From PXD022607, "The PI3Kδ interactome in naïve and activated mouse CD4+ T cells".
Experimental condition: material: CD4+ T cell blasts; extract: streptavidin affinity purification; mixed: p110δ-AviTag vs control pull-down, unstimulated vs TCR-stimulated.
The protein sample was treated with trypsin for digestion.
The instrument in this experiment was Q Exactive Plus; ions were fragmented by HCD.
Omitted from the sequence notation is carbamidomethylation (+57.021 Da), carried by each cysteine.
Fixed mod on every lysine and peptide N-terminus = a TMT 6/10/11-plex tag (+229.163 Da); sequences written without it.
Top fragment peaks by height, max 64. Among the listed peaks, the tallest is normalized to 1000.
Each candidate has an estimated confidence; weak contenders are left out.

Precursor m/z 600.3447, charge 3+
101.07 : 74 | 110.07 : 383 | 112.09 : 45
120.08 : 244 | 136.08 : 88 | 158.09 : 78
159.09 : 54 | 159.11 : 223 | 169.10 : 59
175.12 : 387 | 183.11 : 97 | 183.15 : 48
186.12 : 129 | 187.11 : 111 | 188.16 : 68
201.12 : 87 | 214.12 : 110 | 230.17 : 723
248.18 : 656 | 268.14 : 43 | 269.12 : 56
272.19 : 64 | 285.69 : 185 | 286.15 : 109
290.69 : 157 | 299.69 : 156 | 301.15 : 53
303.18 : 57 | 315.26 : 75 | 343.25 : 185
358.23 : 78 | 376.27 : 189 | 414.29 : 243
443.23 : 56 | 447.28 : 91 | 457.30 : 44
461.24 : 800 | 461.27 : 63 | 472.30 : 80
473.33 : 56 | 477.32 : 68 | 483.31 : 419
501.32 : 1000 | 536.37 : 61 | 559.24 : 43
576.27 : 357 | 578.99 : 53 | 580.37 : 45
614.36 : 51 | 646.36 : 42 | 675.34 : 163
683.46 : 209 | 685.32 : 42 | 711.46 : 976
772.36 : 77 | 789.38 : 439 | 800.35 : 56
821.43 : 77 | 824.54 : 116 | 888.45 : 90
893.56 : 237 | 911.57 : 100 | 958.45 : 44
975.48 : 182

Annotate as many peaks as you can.
- 175.12: y1+ +R
- 303.18: y2+ +Q
- 461.24: y4+ +GT
- 576.27: y5+ +D
- 675.34: y6+ +V
- 789.38: y7+ +N
- 888.45: y8+ +V
- 975.48: y9+ +S
- 343.25: b1+ +L
- 414.29: b2+ +A
- 501.32: b3+ +S
- 711.46: b5+ +PL
- 824.54: b6+ +L
- 911.57: b7+ +S
- 158.09: y1-NH3+
- 286.15: y2-NH3+
- 443.23: y4-H2O+
- 559.24: y5-NH3+
- 772.36: y7-NH3+
- 958.45: y9-NH3+
- 483.31: b3-H2O+
- 580.37: b4-H2O+
- 893.56: b7-H2O+
- 315.26: a1+
- 473.33: a3+
- 683.46: a5+
- 159.11: int(SV-CO)
- 169.10: int(SV-H2O)
- 183.11: int(LS-H2O)
- 186.12: int(VN-CO)
- 187.11: int(SV)
- 201.12: int(LS)
- 214.12: int(VN)
- 301.15: int(SVN)
- 101.07: imm(Q)
- 112.09: imm(R-NH3)
- 230.17: whole tag

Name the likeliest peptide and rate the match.
  LASPLLSVNVDGTQR (confidence 99%)

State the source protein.
Propionyl-CoA carboxylase alpha chain, mitochondrial (Pcca, Q91ZA3), residues 594 to 608.